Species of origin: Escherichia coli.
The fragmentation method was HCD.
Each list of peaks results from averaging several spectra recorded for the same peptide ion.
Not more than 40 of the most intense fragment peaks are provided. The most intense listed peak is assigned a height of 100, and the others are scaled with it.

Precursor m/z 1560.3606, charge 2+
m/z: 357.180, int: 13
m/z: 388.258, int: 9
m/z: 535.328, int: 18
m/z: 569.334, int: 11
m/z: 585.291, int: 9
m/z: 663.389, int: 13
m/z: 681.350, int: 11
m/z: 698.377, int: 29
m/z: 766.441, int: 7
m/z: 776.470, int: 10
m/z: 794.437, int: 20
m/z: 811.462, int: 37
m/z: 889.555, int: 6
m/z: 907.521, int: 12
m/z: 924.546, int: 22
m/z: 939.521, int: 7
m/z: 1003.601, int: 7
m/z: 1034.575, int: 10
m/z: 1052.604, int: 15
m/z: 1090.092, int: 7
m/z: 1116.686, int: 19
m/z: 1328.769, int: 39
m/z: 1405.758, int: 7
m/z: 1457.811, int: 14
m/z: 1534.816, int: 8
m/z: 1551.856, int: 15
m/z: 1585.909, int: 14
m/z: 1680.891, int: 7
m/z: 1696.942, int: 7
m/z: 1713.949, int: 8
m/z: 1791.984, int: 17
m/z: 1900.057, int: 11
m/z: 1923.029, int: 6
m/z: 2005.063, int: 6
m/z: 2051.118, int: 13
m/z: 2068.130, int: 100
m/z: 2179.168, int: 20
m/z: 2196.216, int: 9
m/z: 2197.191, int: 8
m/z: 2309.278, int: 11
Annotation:
- 357.18: b3+
- 388.26: y3+
- 535.33: y4+
- 569.33: b5+
- 663.39: y5+
- 681.35: b6-NH3+
- 698.38: b6+
- 776.47: y6+
- 794.44: b7-NH3+
- 811.46: b7+
- 889.56: y7+
- 907.52: b8-NH3+
- 924.55: b8+
- 1003.60: y8+
- 1034.58: y17++
- 1052.60: b9+
- 1090.09: y18-NH3++
- 1116.69: y9+
- 1328.77: y11+
- 1457.81: y12+
- 1551.86: precursor-NH3++
- 1585.91: y13+
- 1696.94: y14-NH3+
- 1713.95: y14+
- 1791.98: b15+
- 1900.06: y15+
- 2051.12: y17-NH3+
- 2068.13: y17+
- 2179.17: y18-NH3+
- 2196.22: y18+
- 2197.19: y18+ 13C
- 2309.28: y19+
Peptide matches:
1) LNEVIELLQPAWQKEPDLNLLQFLQK [near certain]
Intensity explained: 91%; Protein: Protein YihD (yihD, P0ADP9); Location: 6-31; Organism: Escherichia coli